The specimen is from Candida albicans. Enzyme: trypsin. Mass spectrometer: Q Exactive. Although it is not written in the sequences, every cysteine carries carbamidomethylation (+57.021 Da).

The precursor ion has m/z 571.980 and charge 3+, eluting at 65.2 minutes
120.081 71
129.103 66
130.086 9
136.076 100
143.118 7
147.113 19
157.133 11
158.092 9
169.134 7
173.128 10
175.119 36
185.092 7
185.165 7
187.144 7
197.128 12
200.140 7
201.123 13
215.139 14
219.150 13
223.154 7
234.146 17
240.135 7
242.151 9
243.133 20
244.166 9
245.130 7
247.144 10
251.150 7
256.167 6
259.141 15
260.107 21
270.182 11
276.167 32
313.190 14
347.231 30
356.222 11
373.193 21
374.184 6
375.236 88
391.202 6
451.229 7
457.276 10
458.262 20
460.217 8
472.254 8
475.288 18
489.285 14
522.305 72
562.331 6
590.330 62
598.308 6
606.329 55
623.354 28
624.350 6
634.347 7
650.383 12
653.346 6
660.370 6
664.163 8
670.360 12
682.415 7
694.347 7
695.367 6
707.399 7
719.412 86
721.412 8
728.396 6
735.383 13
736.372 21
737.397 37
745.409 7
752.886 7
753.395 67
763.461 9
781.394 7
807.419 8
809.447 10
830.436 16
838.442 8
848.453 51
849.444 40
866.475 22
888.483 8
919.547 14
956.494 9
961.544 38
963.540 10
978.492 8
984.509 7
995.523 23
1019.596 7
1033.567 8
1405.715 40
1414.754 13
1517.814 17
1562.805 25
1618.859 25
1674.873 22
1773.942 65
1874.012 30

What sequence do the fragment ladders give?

From precursor m/z 571.980 and charge 3+, the neutral mass comes to 1712.918 Da.

With water plus a proton (19.018) as the starting point, the y ladder from the C-terminus reads:
y1 147.113: +128.095 = K
y2 234.146: +87.033 = S
y3 347.231: +113.085 = L/I
y4 475.288: +128.057 = Q
y5 606.329: +131.041 = M
y6 719.412: +113.083 = L/I
y7 848.453: +129.041 = E
y8 961.544: +113.091 = L/I
Remaining mass between the last y ion and MH+: 752.38 = an unassigned stretch

b ions in order from the N-terminus, measured from a proton (1.007):
b2 276.167: +275.160 = possibly F + K
b3 375.236: +99.069 = V
b4 489.285: +114.049 = N
b5 590.330: +101.045 = T
b6 753.395: +163.065 = Y
b7 866.475: +113.080 = L/I
b8 995.523: +129.048 = E

These steps get as far as [gap 275.160]VNTYLELMQLSK, leaving the gaps open. Leu and Ile weigh the same, so both are written L.

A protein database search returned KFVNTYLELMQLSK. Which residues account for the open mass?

KF accounts for the 275.160 gap (calc. 275.163).
The whole peptide comes to 1712.917 Da, against 1712.918 measured.

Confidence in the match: 0.99
Assigned peaks: {"120.081": "imm. F", "129.103": "y1-H2O", "130.086": "y1-NH3", "136.076": "imm. Y", "147.113": "y1", "173.128": "int. LS-CO", "201.123": "int. LS", "215.139": "int. LE-CO", "219.150": "int. FV-CO", "234.146": "y2", "242.151": "int. QL", "243.133": "int. LE", "245.130": "int. LM", "247.144": "int. FV", "259.141": "b2-NH3", "260.107": "int. MQ", "276.167": "b2", "347.231": "y3", "356.222": "int. LEL", "373.193": "int. LMQ", "375.236": "b3", "457.276": "y4-H2O", "458.262": "y4-NH3", "472.254": "b4-NH3", "475.288": "y4", "489.285": "b4", "590.330": "b5", "606.329": "y5", "670.360": "y11 2+", "719.412": "y6", "735.383": "b6-H2O", "736.372": "b6-NH3", "753.395": "b6", "830.436": "y7-H2O", "848.453": "y7", "849.444": "b7-NH3", "866.475": "b7", "961.544": "y8", "978.492": "b8-NH3", "995.523": "b8"}